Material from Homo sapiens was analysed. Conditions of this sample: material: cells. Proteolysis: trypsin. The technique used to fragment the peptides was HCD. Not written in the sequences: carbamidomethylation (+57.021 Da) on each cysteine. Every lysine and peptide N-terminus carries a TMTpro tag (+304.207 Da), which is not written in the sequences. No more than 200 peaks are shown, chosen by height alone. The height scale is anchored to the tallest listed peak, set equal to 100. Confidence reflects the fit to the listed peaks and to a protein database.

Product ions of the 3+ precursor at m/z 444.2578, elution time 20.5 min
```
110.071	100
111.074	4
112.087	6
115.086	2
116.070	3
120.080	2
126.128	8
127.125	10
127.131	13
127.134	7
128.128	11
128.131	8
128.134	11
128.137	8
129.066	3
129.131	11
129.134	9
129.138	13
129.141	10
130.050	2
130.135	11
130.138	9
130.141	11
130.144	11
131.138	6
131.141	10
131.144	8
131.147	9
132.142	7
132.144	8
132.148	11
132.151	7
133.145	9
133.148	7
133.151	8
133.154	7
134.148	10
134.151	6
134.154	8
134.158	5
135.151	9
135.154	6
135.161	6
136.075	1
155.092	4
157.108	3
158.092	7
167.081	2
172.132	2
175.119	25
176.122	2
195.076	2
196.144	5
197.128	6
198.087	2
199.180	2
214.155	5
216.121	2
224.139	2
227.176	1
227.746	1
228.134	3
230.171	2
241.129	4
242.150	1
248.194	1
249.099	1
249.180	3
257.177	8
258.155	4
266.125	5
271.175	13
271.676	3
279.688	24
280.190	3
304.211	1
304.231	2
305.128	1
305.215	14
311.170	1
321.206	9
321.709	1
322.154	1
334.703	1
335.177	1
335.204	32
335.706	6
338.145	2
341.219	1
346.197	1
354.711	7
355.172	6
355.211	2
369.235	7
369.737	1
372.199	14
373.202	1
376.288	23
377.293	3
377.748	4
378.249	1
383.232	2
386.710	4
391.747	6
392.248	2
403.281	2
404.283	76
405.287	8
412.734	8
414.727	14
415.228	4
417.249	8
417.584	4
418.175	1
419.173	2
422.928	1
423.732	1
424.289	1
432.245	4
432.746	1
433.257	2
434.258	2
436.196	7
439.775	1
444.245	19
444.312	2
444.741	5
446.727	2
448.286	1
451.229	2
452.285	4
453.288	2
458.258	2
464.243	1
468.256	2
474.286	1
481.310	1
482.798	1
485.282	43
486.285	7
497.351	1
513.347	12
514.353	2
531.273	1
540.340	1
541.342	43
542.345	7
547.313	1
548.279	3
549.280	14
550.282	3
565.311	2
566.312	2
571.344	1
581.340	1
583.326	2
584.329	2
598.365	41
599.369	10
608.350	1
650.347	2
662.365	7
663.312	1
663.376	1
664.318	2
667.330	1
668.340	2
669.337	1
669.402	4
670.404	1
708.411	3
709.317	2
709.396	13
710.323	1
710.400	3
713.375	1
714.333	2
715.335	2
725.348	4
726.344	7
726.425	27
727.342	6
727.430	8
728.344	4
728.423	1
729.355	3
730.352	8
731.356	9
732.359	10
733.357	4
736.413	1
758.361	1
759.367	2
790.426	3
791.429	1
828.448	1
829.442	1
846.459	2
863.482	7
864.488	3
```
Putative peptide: VHQILNM[Oxidation]R
Confidence: high
Mods: oxidation on M7; Chemical formula: C51[13C]7H100N16[15N]2O15S; Mass error: +0.3 ppm; Share of listed intensity explained: 73%; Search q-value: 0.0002; Protein: Beta-catenin-like protein 1 (CTNNBL1, Q8WYA6); Species: Homo sapiens
Peaks accounted for: 110.071 immonium H; 111.074 immonium H isotope; 112.087 immonium R-NH3; 126.128 reporter; 127.125 reporter; 127.131 reporter; 127.134 reporter; 128.128 reporter; 128.131 reporter; 128.134 reporter; 128.137 reporter; 129.131 reporter; 129.134 reporter; 129.138 reporter; 129.141 reporter; 130.135 reporter; 130.138 reporter; 130.141 reporter; 130.144 reporter; 131.138 reporter; 131.141 reporter; 131.144 reporter; 131.147 reporter; 132.142 reporter; 132.144 reporter; 132.148 reporter; 132.151 reporter; 133.145 reporter; 133.148 reporter; 133.151 reporter; 133.154 reporter; 134.148 reporter; 134.151 reporter; 134.154 reporter; 134.158 reporter; 135.151 reporter; 135.154 reporter; 135.161 reporter; 157.108 y1-H2O; 158.092 y1-NH3; 175.119 y1; 176.122 y1 isotope; 199.180 internal IL-CO; 214.155 internal QI-CO; 227.176 internal IL; 228.134 internal LN; 242.150 internal QI; 258.155 y2-CH4SO; 266.125 internal HQ; 271.175 b2^2; 271.676 b2^2 isotope; 305.128 y2-NH3; 305.215 intact tag; 322.154 y2; 335.204 b3^2; 335.706 b3^2 isotope; 341.219 internal ILN; 372.199 y3-CH4SO; 373.202 y3-CH4SO isotope; 376.288 a1; 377.293 a1 isotope; 383.232 b4-NH3^2; 391.747 b4^2; 392.248 b4^2 isotope; 404.283 b1; 405.287 b1 isotope; 419.173 y3-NH3; 422.928 parent-CH4SO^3; 432.245 y7-CH4SO^2; 432.746 y7-CH4SO^2 isotope; 436.196 y3; 439.775 b5-NH3^2; 448.286 b5^2; 464.243 y7^2; 485.282 y4-CH4SO; 486.285 y4-CH4SO isotope; 513.347 a2; 514.353 a2 isotope; 531.273 y4-H2O; 541.342 b2; 542.345 b2 isotope; 549.280 y4; 550.282 y4 isotope; 598.365 y5-CH4SO; 599.369 y5-CH4SO isotope; 662.365 y5; 669.402 b3; 670.404 b3 isotope; 726.425 y6-CH4SO; 727.430 y6-CH4SO isotope; 790.426 y6; 791.429 y6 isotope; 863.482 y7-CH4SO; 864.488 y7-CH4SO isotope